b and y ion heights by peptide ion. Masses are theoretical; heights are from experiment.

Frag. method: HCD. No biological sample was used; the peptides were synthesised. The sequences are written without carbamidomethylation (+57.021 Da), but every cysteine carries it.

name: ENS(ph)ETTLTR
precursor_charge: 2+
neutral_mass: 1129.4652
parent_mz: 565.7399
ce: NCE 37
masses: [175.119, 244.093, 276.167, 389.251, 490.298, 591.346, 720.389, 887.387]
heights: [35, 5, 53, 52, 83, 100, 23, 3]
label: ["y1", "b2", "y2", "y3", "y4", "y5", "y6", "y7"]

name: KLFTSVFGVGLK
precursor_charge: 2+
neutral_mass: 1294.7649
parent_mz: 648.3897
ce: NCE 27
masses: [147.113, 242.186, 260.197, 317.218, 389.255, 416.287, 473.308, 490.302, 518.795, 527.800, 575.337, 577.334, 584.342, 620.377, 676.403, 719.445, 806.477, 823.471, 880.493, 907.525, 979.561, 1036.583, 1054.593, 1149.667, 1167.677]
heights: [16, 36, 4, 23, 19, 4, 15, 10, 3, 1, 4, 4, 1, 25, 8, 14, 29, 4, 4, 45, 8, 11, 100, 10, 47]
label: ["y1", "b2", "y2", "y3", "b3", "y4", "y5", "b4", "b10^2+", "y10^2+", "b11^2+", "b5", "y11^2+", "y6", "b6", "y7", "y8", "b7", "b8", "y9", "b9", "b10", "y10", "b11", "y11"]

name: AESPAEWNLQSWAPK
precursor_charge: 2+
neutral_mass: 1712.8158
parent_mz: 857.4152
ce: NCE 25
masses: [147.113, 201.087, 244.166, 288.119, 315.203, 385.172, 456.209, 501.282, 585.251, 588.314, 713.859, 716.373, 757.375, 771.331, 829.457, 885.374, 943.500, 998.458, 1126.516, 1129.579, 1258.621, 1329.659, 1399.628, 1426.711, 1470.665, 1513.743]
heights: [1, 9, 24, 6, 15, 5, 4, 4, 9, 11, 100, 10, 52, 6, 8, 1, 21, 3, 3, 30, 13, 6, 2, 12, 5, 3]
label: ["y1", "b2", "y2", "b3", "y3", "b4", "b5", "y4", "b6", "y5", "y12^2+", "y6", "y13^2+", "b7", "y7", "b8", "y8", "b9", "b10", "y9", "y10", "y11", "b12", "y12", "b13", "y13"]

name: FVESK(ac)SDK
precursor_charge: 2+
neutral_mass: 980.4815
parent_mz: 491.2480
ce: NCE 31
masses: [147.113, 247.144, 262.140, 349.172, 519.277, 606.309, 735.352, 834.420]
heights: [5, 19, 3, 12, 5, 24, 100, 20]
label: ["y1", "b2", "y2", "y3", "y4", "y5", "y6", "y7"]

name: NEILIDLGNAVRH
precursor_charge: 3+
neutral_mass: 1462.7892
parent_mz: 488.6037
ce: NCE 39
masses: [156.077, 241.645, 244.093, 298.667, 312.178, 327.178, 357.177, 383.720, 411.246, 441.233, 470.261, 482.283, 497.775, 554.317, 583.345, 596.326, 653.348, 698.372, 766.432, 881.459, 994.543, 1107.627]
heights: [39, 3, 80, 3, 17, 9, 38, 13, 24, 13, 6, 26, 8, 3, 2, 26, 100, 3, 51, 79, 21, 4]
label: ["y1", "y4^2+", "b2", "y5^2+", "y2", "y6^2+", "b3", "y7^2+", "y3", "y8^2+", "b4", "y4", "y9^2+", "y10^2+", "b5", "y5", "y6", "b6", "y7", "y8", "y9", "y10"]

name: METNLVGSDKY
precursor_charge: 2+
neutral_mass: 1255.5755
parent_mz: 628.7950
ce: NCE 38
masses: [182.081, 261.090, 310.176, 362.138, 425.203, 476.181, 512.235, 569.257, 589.265, 668.325, 781.409, 895.452, 996.500, 1125.542]
heights: [19, 100, 62, 21, 21, 9, 19, 100, 14, 54, 20, 11, 25, 8]
label: ["y1", "b2", "y2", "b3", "y3", "b4", "y4", "y5", "b5", "y6", "y7", "y8", "y9", "y10"]

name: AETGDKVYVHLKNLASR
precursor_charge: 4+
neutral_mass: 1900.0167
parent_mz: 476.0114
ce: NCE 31
masses: [175.119, 201.087, 262.151, 280.661, 313.523, 333.188, 344.709, 400.900, 401.251, 446.272, 469.780, 514.963, 519.314, 533.970, 560.315, 567.653, 600.846, 602.278, 610.667, 650.380, 688.410, 701.346, 714.428, 771.941, 801.494, 938.553]
heights: [3, 26, 7, 2, 3, 13, 4, 1, 5, 7, 19, 5, 8, 19, 26, 100, 16, 5, 17, 14, 16, 22, 5, 3, 9, 2]
label: ["y1", "b2", "y2", "y5^2+", "y8^3+", "y3", "y6^2+", "y10^3+", "y7^2+", "y4", "y8^2+", "y13^3+", "y9^2+", "y14^3+", "y5", "y15^3+", "y10^2+", "b6", "y16^3+", "y11^2+", "y6", "b7", "y12^2+", "y13^2+", "y7", "y8"]

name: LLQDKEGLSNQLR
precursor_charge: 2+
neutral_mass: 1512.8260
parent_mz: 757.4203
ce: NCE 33
masses: [175.119, 227.175, 288.203, 355.234, 416.262, 470.261, 522.793, 530.305, 580.307, 598.356, 617.337, 644.336, 700.878, 727.398, 730.421, 784.420, 787.442, 916.485, 1044.580, 1159.607, 1287.665]
heights: [35, 26, 8, 12, 7, 12, 23, 13, 11, 5, 43, 44, 39, 19, 12, 6, 100, 90, 40, 53, 27]
label: ["y1", "b2", "y2", "b3", "y3", "b4", "y9^2+", "y4", "y10^2+", "b5", "y5", "y11^2+", "y12^2+", "b6", "y6", "b7", "y7", "y8", "y9", "y10", "y11"]

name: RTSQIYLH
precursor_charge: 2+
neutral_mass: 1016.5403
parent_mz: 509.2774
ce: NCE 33
masses: [156.077, 269.161, 293.669, 432.224, 473.247, 586.331, 749.394, 862.478]
heights: [100, 13, 1, 3, 12, 25, 32, 37]
label: ["y1", "y2", "b5^2+", "y3", "b4", "b5", "b6", "b7"]

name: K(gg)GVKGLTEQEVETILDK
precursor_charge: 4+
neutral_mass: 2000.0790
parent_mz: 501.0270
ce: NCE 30
masses: [147.113, 262.140, 295.181, 300.167, 349.221, 375.224, 399.235, 399.745, 464.267, 488.308, 527.330, 528.296, 589.356, 592.817, 642.351, 697.436, 706.873, 718.398, 798.483, 817.467, 927.526, 946.509, 1055.584, 1184.627]
heights: [35, 43, 9, 8, 3, 72, 13, 12, 34, 26, 5, 79, 68, 93, 15, 17, 6, 100, 14, 26, 12, 9, 6, 4]
label: ["y1", "y2", "y5^2+", "b2", "b6^2+", "y3", "b3", "b7^2+", "b8^2+", "y4", "b4", "b9^2+", "y5", "b10^2+", "b11^2+", "b6", "b12^2+", "y6", "b7", "y7", "b8", "y8", "b9", "b10"]

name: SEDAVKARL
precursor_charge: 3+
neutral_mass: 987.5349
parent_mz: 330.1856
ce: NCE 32
masses: [217.082, 244.171, 288.203, 293.705, 329.224, 332.109, 359.240, 386.737, 451.259, 487.335, 586.404, 657.441, 772.468]
heights: [12, 6, 6, 9, 9, 9, 54, 9, 1, 100, 33, 14, 5]
label: ["b2", "y4^2+", "y2", "y5^2+", "y6^2+", "b3", "y3", "y7^2+", "y8^2+", "y4", "y5", "y6", "y7"]

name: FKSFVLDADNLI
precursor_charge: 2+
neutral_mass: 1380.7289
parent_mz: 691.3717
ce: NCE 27
masses: [132.102, 245.186, 276.171, 359.229, 363.203, 474.256, 510.271, 512.261, 545.293, 569.282, 609.340, 625.824, 660.320, 722.424, 773.404, 837.451, 908.488, 1023.515, 1106.573, 1137.557, 1250.642]
heights: [20, 23, 13, 2, 3, 2, 8, 5, 3, 26, 21, 31, 5, 30, 9, 18, 12, 21, 3, 100, 28]
label: ["y1", "y2", "b2", "y3", "b3", "y4", "b4", "b9^2+", "y5", "b10^2+", "b5", "b11^2+", "y6", "b6", "y7", "b7", "b8", "b9", "y10", "b10", "b11"]

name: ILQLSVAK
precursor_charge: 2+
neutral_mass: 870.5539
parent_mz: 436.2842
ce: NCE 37
masses: [147.113, 218.150, 227.175, 317.218, 355.234, 404.250, 517.334, 645.393, 758.477]
heights: [41, 100, 26, 34, 17, 81, 62, 46, 32]
label: ["y1", "y2", "b2", "y3", "b3", "y4", "y5", "y6", "y7"]

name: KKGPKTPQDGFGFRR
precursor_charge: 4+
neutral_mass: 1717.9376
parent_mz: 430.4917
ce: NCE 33
masses: [129.102, 175.119, 257.197, 268.159, 270.187, 320.711, 341.693, 360.518, 370.204, 394.200, 411.271, 427.717, 463.582, 469.249, 488.257, 491.746, 519.291, 530.955, 535.310, 539.366, 540.273, 590.797, 640.414, 654.844, 703.370, 731.881, 739.400, 854.427]
heights: [49, 15, 3, 2, 2, 3, 1, 42, 51, 3, 6, 16, 2, 5, 23, 24, 4, 21, 2, 7, 100, 20, 2, 8, 4, 7, 5, 1]
label: ["b2^2+", "y1", "b2", "y4^2+", "b5^2+", "b6^2+", "y5^2+", "y9^3+", "y6^2+", "y10^3+", "b4", "y7^2+", "b13^3+", "y12^3+", "y13^3+", "y8^2+", "b10^2+", "y14^3+", "y4", "b5", "y9^2+", "y10^2+", "b6", "y11^2+", "y12^2+", "y13^2+", "y6", "y7"]